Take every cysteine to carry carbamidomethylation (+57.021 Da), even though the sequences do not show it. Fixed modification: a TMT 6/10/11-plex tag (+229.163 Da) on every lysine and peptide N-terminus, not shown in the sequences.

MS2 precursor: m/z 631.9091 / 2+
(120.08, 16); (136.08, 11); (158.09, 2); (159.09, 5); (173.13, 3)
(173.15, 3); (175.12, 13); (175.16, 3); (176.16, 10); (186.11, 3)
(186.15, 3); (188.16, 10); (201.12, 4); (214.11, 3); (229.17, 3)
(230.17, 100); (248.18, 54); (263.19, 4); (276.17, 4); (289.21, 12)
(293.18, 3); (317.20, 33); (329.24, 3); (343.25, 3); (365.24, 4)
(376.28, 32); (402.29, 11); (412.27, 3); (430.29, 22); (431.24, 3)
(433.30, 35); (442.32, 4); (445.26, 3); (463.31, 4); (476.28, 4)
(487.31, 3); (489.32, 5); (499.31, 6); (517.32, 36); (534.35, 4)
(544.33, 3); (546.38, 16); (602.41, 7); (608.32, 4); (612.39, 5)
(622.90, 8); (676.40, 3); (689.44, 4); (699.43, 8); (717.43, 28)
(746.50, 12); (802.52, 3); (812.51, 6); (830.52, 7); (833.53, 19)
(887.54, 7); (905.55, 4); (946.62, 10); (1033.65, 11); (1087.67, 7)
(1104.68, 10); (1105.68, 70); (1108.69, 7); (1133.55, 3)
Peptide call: SLSLSLGK
Est. probability: 98%
Other possibilities: nothing close
Precursor mass error: +2.0 ppm
Explained intensity: 59%
Cleavages seen: 6 of 7
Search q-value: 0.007
From protein: Isoform 1 of Immunoglobulin heavy constant gamma 4 (IGHG4, P01861-1)
Species: Homo sapiens
Neutral mass: 1261.804 Da
Explained peaks: 173.13: int LS-CO | 201.12: int LS | 230.17: tag ion | 289.21: a1 | 317.20: b1 | 365.24: y5-NH3++ | 376.28: y1 | 402.29: a2 | 412.27: b2-H2O | 430.29: b2 | 433.30: y2 | 489.32: a3 | 499.31: b3-H2O | 517.32: b3 | 546.38: y3 | 612.39: b4-H2O | 622.90: precursor-H2O++ | 689.44: a5 | 699.43: b5-H2O | 717.43: b5 | 746.50: y5 | 802.52: a6 | 812.51: b6-H2O | 830.52: b6 | 833.53: y6 | 887.54: b7 | 946.62: y7

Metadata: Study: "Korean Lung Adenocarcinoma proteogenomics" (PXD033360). Sample: Homo sapiens. The peptides result from digestion with trypsin. For these measurements the instrument was Q Exactive and fragmentation was done by HCD.